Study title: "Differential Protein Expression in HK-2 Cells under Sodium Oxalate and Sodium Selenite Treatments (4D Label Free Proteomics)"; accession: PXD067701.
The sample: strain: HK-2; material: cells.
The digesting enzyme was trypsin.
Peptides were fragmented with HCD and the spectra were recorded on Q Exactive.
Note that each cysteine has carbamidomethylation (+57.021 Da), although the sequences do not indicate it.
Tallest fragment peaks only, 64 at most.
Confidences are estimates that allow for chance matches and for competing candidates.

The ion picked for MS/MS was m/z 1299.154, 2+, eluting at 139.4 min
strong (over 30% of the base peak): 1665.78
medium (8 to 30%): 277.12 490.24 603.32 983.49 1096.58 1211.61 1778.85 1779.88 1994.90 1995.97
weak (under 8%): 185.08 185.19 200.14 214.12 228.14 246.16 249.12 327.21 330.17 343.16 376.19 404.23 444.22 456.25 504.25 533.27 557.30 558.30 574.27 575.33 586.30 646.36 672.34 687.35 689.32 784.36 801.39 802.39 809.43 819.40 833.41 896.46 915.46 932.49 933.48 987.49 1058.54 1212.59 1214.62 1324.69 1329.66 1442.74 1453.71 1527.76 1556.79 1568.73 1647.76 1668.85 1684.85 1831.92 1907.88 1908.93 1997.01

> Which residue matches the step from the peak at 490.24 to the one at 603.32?
Subtraction gives 113.08, which matches the residue mass of leucine or isoleucine (L/I) (113.08).

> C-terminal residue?
Arginine [R].

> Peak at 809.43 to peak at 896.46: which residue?
Difference 87.03, in line with serine (S) (residue mass 87.03).

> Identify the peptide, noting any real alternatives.
FEVNISELPDEIDISSYIEQTR [99%]

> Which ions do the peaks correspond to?
* 200.14 = NI-CO internal
* 214.12 = VN internal
* 228.14 = NI internal
* 249.12 = a2
* 277.12 = b2
* 327.21 = VNI internal
* 330.17 = ISE internal
* 343.16 = EVN internal
* 376.19 = b3
* 404.23 = y3
* 456.25 = EVNI internal
* 490.24 = b4
* 533.27 = y4
* 575.33 = a5
* 586.30 = b5-NH3
* 603.32 = b5
* 646.36 = y5
* 672.34 = b6-H2O
* 801.39 = b7-H2O
* 809.43 = y6
* 819.40 = b7
* 833.41 = y14^2+
* 896.46 = y7
* 915.46 = b8-NH3
* 932.49 = b8
* 983.49 = y8
* 1096.58 = y9
* 1211.61 = y10
* 1324.69 = y11